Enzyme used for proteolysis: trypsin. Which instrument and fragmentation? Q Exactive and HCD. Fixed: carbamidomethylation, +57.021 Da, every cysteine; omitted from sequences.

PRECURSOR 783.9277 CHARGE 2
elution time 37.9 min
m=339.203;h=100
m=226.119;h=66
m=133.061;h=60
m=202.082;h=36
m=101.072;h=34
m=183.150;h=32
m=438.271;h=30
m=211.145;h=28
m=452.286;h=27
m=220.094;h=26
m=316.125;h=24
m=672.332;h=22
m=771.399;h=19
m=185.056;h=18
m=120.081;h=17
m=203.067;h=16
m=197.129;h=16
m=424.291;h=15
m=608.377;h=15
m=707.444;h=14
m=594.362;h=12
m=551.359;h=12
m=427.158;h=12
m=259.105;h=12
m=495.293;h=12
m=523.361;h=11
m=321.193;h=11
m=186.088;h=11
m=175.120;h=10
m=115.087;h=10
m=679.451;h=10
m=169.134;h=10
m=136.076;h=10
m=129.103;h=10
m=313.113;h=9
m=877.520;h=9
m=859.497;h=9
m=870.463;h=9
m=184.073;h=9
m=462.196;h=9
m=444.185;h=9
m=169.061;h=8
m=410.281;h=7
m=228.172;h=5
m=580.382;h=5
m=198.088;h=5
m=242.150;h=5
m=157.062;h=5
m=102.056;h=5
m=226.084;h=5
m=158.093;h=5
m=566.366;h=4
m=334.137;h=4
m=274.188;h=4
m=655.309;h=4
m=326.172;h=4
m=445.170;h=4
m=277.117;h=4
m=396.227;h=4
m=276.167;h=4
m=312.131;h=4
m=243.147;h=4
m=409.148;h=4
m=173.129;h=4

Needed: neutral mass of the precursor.
Computed: 1565.841 Da. Method: (m/z − 1.00728) × 2.

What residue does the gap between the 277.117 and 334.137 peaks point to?
The two peaks differ by 57.020; this matches glycine (G), residue mass 57.021.

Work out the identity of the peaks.
101.072 imm(Q), 133.061 y1, 158.093 internal QG-CO, 183.150 a2, 186.088 internal QG, 202.082 y2-H2O, 203.067 y2-NH3, 211.145 b2, 220.094 y2, 226.119 internal PQ, 242.150 internal QL, 259.105 y3-H2O, 277.117 y3, 316.125 y4-H2O, 321.193 b3-H2O, 334.137 y4, 339.203 b3, 396.227 internal PLQG, 424.291 a4, 438.271 internal PQLV, 444.185 y5-H2O, 445.170 y5-NH3, 452.286 b4, 462.196 y5, 495.293 internal PQLVG, 523.361 a5, 551.359 b5, 580.382 a6, 594.362 internal PQLVGV, 608.377 b6, 655.309 y7-NH3, 672.332 y7, 679.451 a7, 707.444 b7, 877.520 b9-H2O

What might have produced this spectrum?
LPQLVGVSTPLQGGSN
Certainty: very high
Other candidates: none